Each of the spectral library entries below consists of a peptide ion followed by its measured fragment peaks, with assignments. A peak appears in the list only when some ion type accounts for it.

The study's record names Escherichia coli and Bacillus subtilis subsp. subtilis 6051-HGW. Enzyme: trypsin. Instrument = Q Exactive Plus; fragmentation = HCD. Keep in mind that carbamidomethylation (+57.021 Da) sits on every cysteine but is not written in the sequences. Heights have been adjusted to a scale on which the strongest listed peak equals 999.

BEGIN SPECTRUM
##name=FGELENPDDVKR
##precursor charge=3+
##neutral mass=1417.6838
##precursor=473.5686
m/z (Th)	Height	Ion
70.0659	144	imm. P
72.0814	140	imm. V
84.0450	62	imm. E-H2O
84.0812	32	imm. K-NH3
86.0970	485	imm. L/I
87.0558	31	imm. N
102.0552	136	imm. E
120.0810	999	imm. F
175.1188	71	y1
177.1023	63	a2
187.0717	90	int(GE)
205.0980	145	b2
213.0874	24	int(PD)
215.1394	91	int(EL-CO)
225.1237	32	int(EL-H2O)
243.1335	119	int(EL)
300.1556	31	int(GEL)
334.1396	36	b3
356.1915	21	y6-H2O++
365.1984	92	y6++
402.2822	35	y3
422.2156	33	y7++
477.7344	20	y8-H2O++
517.3103	71	y4
632.3378	62	y5
729.3885	97	y6
END SPECTRUM
Estimated probability: 0.99

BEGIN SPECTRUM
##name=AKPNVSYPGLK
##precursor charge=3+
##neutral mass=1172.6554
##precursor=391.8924
m/z (Th)	Height	Ion
84.0814	257	imm. K-NH3
86.0970	236	imm. L/I
129.1025	499	y1-H2O
136.0759	991	imm. Y
147.1133	98	y1
207.6395	143	y4++
268.1658	139	int(PGL)
311.1720	231	int(PNV)
317.2173	124	y3
394.2089	104	b4-NH3
414.2723	999	y4
577.3344	104	y5
597.3330	83	b6
664.3679	149	y6
END SPECTRUM
Estimated probability: 0.99